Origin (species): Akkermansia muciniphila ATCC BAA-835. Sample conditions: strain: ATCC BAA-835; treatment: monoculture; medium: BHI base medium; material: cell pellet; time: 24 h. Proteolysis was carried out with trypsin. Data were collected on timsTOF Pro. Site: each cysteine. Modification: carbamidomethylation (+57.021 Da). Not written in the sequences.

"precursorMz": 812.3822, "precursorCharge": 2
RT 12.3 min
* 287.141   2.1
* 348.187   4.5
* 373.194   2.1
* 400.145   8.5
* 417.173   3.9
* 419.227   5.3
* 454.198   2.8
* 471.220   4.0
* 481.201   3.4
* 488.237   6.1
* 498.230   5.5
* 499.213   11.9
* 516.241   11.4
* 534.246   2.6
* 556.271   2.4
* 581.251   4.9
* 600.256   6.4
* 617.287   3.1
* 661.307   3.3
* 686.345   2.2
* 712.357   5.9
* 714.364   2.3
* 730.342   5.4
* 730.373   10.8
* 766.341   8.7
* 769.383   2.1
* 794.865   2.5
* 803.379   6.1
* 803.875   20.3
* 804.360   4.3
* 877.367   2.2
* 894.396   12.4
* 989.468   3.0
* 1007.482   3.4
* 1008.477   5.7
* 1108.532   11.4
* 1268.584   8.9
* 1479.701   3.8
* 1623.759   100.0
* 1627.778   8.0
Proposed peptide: SGTGNVTIQMTDASNK (0.99)
Modifications: none | Formula: C64H110N20O27S | Precursor error: -4.4 ppm | Matched intensity: 78% | Cleavages seen: 10 of 15 | Protein match: Outer membrane autotransporter barrel domain protein (Amuc_0687, B2UPY9) | Organism: Akkermansia muciniphila | Observed mass: 1622.750 Da
Fragment annotation: 348.187 [y3] | 400.145 [b5-NH3] | 417.173 [b5] | 419.227 [y4] | 498.230 [b6-H2O] | 499.213 [b6-NH3] | 516.241 [b6] | 534.246 [y5] | 600.256 [b7-NH3] | 617.287 [b7] | 712.357 [b8-H2O] | 730.373 [b8] | 766.341 [y7] | 803.379 [parent-H2O^2+] | 803.875 [parent-NH3^2+] | 877.367 [y8-NH3] | 894.396 [y8] | 989.468 [b10] | 1007.482 [y9] | 1108.532 [y10] | 1479.701 [y14] | 1623.759 [parent]